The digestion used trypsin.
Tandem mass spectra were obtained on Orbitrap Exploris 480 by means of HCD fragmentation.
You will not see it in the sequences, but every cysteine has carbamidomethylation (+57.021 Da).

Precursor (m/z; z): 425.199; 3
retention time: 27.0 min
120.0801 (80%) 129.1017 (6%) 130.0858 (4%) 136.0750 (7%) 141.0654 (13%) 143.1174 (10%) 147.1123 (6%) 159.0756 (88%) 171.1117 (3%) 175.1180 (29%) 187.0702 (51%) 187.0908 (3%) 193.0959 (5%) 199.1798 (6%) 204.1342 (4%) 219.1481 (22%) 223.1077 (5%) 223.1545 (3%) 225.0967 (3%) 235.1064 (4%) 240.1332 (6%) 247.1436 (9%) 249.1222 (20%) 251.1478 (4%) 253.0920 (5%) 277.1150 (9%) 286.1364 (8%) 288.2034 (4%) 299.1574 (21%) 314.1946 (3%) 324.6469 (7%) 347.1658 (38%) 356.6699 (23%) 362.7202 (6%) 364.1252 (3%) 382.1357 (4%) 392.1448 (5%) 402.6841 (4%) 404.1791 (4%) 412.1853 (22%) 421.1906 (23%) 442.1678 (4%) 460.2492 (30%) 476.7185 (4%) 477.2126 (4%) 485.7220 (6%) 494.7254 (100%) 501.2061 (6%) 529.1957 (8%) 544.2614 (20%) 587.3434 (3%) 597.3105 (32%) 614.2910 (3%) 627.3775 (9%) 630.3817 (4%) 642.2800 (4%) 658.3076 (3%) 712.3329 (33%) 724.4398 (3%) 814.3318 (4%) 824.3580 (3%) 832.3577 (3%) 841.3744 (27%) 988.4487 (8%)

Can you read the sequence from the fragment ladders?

The 3+ precursor ion, m/z 425.199, has neutral mass 1272.575 Da.

Take water plus a proton (19.018) as the start and read the y series from the C-terminus:
y1 175.1180: +156.1002 = R
y3 347.1658: +172.0478 = possibly D + G (order not shown)
y4 460.2492: +113.0834 = L/I
y5 597.3105: +137.0613 = H
y6 712.3329: +115.0224 = D
y7 841.3744: +129.0415 = E
y8 988.4487: +147.0743 = F
The gap from the last y ion to the whole peptide (MH+) is 285.13, which corresponds to possibly E + R, or V + W (order not shown)

b ladder, read from the N-terminal end, beginning with a proton (1.007):
b(n) 187.0702: +186.0629 = possibly W, or A + D, or E + G (order not shown)
b(n) 286.1364: +99.0662 = V
b(n) 814.3318: +528.1954 = an unresolved gap

So far the sequence reads {186.0629}VFEDHL{172.0478}R, with masses in place of the unread parts. I and L are not distinguished.

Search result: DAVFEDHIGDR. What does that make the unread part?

The gap of 186.0629 is DA, calculated 186.064.
The gap of 172.0478 is GD, calculated 172.048.
Total: 1272.573 Da calculated, 1272.575 Da from the precursor.

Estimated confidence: confident
Assignments: imm(F) at 120.0801; internal-AV-CO at 143.1174; a2 at 159.0756; internal-AV at 171.1117; y1 at 175.1180; b2 at 187.0702; internal-VF-CO at 219.1481; internal-HI-CO at 223.1545; internal-DH-CO at 225.0967; internal-VF at 247.1436; internal-FE-CO at 249.1222; internal-HI at 251.1478; internal-DH at 253.0920; internal-FE at 277.1150; b3 at 286.1364; y5++ at 299.1574; y3 at 347.1658; y6++ at 356.6699; internal-EDH-H2O at 364.1252; internal-EDH at 382.1357; internal-FED at 392.1448; y7-H2O++ at 412.1853; y7++ at 421.1906; y4 at 460.2492; y8-H2O++ at 485.7220; y8++ at 494.7254; y9++ at 544.2614; y5 at 597.3105; y6 at 712.3329; b7 at 814.3318; y7 at 841.3744; y8 at 988.4487